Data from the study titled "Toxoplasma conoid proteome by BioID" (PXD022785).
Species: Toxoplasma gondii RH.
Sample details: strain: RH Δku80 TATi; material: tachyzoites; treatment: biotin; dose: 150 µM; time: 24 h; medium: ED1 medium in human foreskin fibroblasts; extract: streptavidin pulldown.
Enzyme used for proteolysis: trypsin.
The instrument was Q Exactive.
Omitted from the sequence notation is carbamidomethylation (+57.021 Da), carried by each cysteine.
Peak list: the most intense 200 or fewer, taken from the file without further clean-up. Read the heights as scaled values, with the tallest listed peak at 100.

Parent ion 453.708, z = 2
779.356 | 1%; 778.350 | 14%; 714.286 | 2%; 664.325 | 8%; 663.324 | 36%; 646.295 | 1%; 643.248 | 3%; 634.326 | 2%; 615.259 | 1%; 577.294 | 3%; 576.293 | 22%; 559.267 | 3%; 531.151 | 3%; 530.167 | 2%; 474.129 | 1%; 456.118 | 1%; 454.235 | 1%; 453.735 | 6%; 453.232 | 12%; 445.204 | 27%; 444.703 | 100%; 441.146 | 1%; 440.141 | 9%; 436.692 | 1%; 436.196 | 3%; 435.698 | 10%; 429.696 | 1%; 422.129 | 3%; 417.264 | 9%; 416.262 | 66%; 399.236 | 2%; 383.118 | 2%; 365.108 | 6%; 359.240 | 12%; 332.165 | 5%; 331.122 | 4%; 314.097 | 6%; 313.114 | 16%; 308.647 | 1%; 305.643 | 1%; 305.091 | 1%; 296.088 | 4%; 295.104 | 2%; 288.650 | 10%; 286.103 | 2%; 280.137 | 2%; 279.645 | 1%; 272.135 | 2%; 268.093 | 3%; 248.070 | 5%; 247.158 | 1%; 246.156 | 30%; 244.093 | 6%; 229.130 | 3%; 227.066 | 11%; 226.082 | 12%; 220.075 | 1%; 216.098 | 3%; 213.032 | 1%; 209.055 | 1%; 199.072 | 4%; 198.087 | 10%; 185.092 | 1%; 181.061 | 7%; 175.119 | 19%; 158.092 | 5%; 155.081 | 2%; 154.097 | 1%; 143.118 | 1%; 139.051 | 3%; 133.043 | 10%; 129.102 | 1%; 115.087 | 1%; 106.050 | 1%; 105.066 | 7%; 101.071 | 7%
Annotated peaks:
101.07,a1
133.04,C(cam) immonium
158.09,y1-NH3
175.12,y1
216.10,a2
220.08,int SC-CO
226.08,b2-H2O
227.07,b2-NH3
229.13,y2-NH3
244.09,b2
246.16,y2
247.16,y2 isotope
248.07,int SC
280.14,y5-NH3 2+
288.65,y5 2+
305.09,int SCG
313.11,b3-H2O
314.10,b3-NH3
331.12,b3
332.17,y6 2+
359.24,y3
399.24,y4-NH3
416.26,y4
417.26,y4 isotope
444.70,p-H2O 2+
445.20,p-H2O 2+ isotope
474.13,b4-NH3
530.17,b5-H2O
531.15,b5-NH3
559.27,y5-NH3
576.29,y5
577.29,y5 isotope
643.25,b6-H2O
646.30,y6-NH3
663.32,y6
664.33,y6 isotope
714.29,b7-H2O
778.35,y7
779.36,y7 isotope
Possible identities:
1. QDSCGLAR (99%)
PTMs: only the fixed ones
Calculated monoisotopic mass: 905.4025 Da
Cleavages seen: 7 of 7
Source protein: Uncharacterized protein (BN1205_062040, V4YRN2)
Taxon: Toxoplasma gondii
Neutral mass: 905.401 Da